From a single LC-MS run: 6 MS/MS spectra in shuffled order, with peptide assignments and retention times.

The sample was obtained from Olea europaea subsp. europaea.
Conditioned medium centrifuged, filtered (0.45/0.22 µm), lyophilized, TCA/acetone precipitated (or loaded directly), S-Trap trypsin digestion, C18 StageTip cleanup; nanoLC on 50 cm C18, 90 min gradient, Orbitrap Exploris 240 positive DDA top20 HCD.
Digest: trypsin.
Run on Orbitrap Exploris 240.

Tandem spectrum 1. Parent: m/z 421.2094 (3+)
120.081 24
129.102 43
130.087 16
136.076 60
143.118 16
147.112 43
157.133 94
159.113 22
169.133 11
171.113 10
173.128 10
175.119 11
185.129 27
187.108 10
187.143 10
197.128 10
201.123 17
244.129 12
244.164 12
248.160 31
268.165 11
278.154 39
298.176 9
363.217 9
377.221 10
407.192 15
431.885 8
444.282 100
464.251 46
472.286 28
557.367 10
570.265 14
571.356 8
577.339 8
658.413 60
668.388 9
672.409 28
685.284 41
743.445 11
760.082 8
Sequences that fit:
1) KDYYDISVMK [99%]
Peak annotations:
120.081 24 none
129.102 43 y1-H2O
130.087 16 y1-NH3
136.076 60 immonium Y
143.118 16 none
147.112 43 y1
157.133 94 none
159.113 22 none
169.133 11 none
171.113 10 none
173.128 10 none
175.119 11 none
185.129 27 none
187.108 10 none
187.143 10 none
197.128 10 none
201.123 17 none
244.129 12 b2
244.164 12 none
248.160 31 none
268.165 11 none
278.154 39 y2
298.176 9 none
363.217 9 none
377.221 10 y3
407.192 15 b3
431.885 8 none
444.282 100 none
464.251 46 y4
472.286 28 none
557.367 10 none
570.265 14 none
571.356 8 none
577.339 8 y5
658.413 60 none
668.388 9 none
672.409 28 none
685.284 41 b5
743.445 11 none
760.082 8 none
RT: 30.0 min

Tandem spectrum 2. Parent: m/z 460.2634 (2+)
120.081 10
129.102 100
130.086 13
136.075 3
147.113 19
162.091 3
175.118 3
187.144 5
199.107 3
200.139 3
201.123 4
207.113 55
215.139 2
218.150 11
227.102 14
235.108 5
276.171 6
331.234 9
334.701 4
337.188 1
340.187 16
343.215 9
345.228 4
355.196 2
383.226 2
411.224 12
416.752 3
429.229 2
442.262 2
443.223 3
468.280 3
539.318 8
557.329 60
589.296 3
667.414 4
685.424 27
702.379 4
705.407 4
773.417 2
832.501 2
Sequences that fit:
1) SFKPELAK [99%]
Peak annotations:
120.081 10 immonium F
129.102 100 y1-H2O
130.086 13 y1-NH3
136.075 3 none
147.113 19 y1
162.091 3 none
175.118 3 none
187.144 5 none
199.107 3 int. PE-CO
200.139 3 y2-H2O
201.123 4 y2-NH3
207.113 55 a2
215.139 2 none
218.150 11 y2
227.102 14 int. PE
235.108 5 b2
276.171 6 int. FK
331.234 9 y3
334.701 4 y6-NH3++
337.188 1 int. KPE-H2O
340.187 16 int. PEL
343.215 9 y6++
345.228 4 none
355.196 2 int. KPE
383.226 2 none
411.224 12 int. PELA
416.752 3 y7++
429.229 2 none
442.262 2 y4-H2O
443.223 3 b4-NH3
468.280 3 int. KPEL
539.318 8 y5-H2O
557.329 60 y5
589.296 3 b5
667.414 4 y6-H2O
685.424 27 y6
702.379 4 b6
705.407 4 none
773.417 2 b7
832.501 2 y7
RT: 27.3 min

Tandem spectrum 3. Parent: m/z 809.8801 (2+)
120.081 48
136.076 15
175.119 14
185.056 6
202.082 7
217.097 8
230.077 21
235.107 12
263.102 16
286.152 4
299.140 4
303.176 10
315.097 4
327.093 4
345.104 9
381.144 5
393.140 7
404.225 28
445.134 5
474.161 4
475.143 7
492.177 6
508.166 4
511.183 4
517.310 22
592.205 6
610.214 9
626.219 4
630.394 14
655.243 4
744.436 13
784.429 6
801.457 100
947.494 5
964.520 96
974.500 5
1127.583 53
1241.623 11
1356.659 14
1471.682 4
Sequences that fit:
1) FDN[+0.9840]NYYGNLLTQR [90%]
2) FDNN[+0.9840]YYGNLLTQR [10%]
The fragments leave the site open.
Peak annotations for the first candidate:
120.081 48 immonium F
136.076 15 immonium Y
175.119 14 y1
185.056 6 none
202.082 7 int. N[+0.9840]N-CO
217.097 8 none
230.077 21 int. N[+0.9840]N
235.107 12 a2
263.102 16 b2
286.152 4 y2-NH3
299.140 4 none
303.176 10 y2
315.097 4 none
327.093 4 none
345.104 9 int. DN[+0.9840]N
381.144 5 none
393.140 7 int. N[+0.9840]NY
404.225 28 y3
445.134 5 none
474.161 4 b4-H2O
475.143 7 b4-NH3
492.177 6 b4
508.166 4 int. DN[+0.9840]NY
511.183 4 none
517.310 22 y4
592.205 6 none
610.214 9 none
626.219 4 none
630.394 14 y5
655.243 4 none
744.436 13 y6
784.429 6 y7-NH3
801.457 100 y7
947.494 5 y8-NH3
964.520 96 y8
974.500 5 none
1127.583 53 y9
1241.623 11 y10
1356.659 14 y11
1471.682 4 y12
RT: 41.2 min

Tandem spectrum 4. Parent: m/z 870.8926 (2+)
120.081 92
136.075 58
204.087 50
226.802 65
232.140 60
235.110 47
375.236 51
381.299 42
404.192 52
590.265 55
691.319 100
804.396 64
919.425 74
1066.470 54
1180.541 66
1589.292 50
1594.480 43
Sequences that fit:
1) GNFNQNFDITWGDGR [99%]
Peak annotations:
120.081 92 immonium F
136.075 58 none
204.087 50 none
226.802 65 none
232.140 60 y2
235.110 47 none
375.236 51 none
381.299 42 none
404.192 52 y4
590.265 55 y5
691.319 100 y6
804.396 64 y7
919.425 74 y8
1066.470 54 none
1180.541 66 y10
1589.292 50 none
1594.480 43 none
RT: 43.4 min

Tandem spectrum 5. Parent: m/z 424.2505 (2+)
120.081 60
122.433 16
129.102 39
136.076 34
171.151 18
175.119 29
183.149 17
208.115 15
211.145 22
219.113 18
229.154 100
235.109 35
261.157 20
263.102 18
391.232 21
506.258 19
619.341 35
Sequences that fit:
1) KVYDIPL [90%]
Peak annotations:
120.081 60 none
122.433 16 none
129.102 39 none
136.076 34 immonium Y
171.151 18 none
175.119 29 none
183.149 17 none
208.115 15 none
211.145 22 b2-NH3
219.113 18 none
229.154 100 y2
235.109 35 none
261.157 20 none
263.102 18 none
391.232 21 b3
506.258 19 b4
619.341 35 b5
RT: 35.3 min

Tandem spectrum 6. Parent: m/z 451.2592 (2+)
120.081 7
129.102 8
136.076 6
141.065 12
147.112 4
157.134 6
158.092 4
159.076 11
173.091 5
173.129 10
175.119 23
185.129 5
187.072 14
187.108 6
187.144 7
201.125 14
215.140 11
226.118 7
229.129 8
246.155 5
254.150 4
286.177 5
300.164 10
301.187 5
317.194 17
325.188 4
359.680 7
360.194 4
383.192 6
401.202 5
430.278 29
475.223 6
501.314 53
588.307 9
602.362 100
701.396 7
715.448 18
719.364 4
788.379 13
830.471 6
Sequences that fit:
1) ADITAIAAR [99%]
Peak annotations:
120.081 7 none
129.102 8 none
136.076 6 none
141.065 12 none
147.112 4 none
157.134 6 int. AI-CO
158.092 4 y1-NH3
159.076 11 a2
173.091 5 int. TA
173.129 10 none
175.119 23 y1
185.129 5 int. AI
187.072 14 b2
187.108 6 none
187.144 7 int. IT-CO
201.125 14 none
215.140 11 int. IT
226.118 7 none
229.129 8 y2-NH3
246.155 5 y2
254.150 4 none
286.177 5 int. ITA
300.164 10 y3-NH3
301.187 5 none
317.194 17 y3
325.188 4 none
359.680 7 none
360.194 4 none
383.192 6 b4-H2O
401.202 5 b4
430.278 29 y4
475.223 6 none
501.314 53 y5
588.307 9 none
602.362 100 y6
701.396 7 none
715.448 18 y7
719.364 4 none
788.379 13 none
830.471 6 y8
RT: 25.0 min